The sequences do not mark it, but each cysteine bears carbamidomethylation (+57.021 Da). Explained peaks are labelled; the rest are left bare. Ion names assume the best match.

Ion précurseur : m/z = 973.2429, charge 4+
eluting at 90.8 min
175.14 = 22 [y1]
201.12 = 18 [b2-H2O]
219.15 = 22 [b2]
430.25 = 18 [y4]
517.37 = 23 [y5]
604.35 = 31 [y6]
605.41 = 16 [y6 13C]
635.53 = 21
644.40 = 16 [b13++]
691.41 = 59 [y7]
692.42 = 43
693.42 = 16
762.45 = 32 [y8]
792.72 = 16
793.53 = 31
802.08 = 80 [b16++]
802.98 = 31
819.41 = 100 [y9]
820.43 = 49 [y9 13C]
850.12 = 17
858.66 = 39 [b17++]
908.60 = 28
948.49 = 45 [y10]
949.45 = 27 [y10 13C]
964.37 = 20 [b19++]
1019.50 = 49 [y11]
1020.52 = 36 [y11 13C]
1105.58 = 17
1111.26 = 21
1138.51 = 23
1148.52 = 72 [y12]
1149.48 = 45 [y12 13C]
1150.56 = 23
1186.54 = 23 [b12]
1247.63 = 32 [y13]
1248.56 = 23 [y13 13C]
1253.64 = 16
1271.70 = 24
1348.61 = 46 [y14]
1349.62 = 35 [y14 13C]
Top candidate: FAISQSGASHSLTISDLVLEDAGQITVEAEGASSSAALR picked at isotope +1
Estimated probability: 0.90
Molecular formula: C165H270N46O62; Calculated mass: 3887.9389 Da; Organism: Homo sapiens

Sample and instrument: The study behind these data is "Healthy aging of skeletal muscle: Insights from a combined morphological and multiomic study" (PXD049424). The sample under study is from Homo sapiens. The sample: material: skeletal muscle biopsy; clinical group: healthy (no neuromuscular disorder); extract: whole tissue protein lysate, tryptic digest. Digest: trypsin. Spectra were acquired by HCD fragmentation; the instrument was Orbitrap Fusion Lumos. Expect fragment mass errors of up to 0.5 m/z.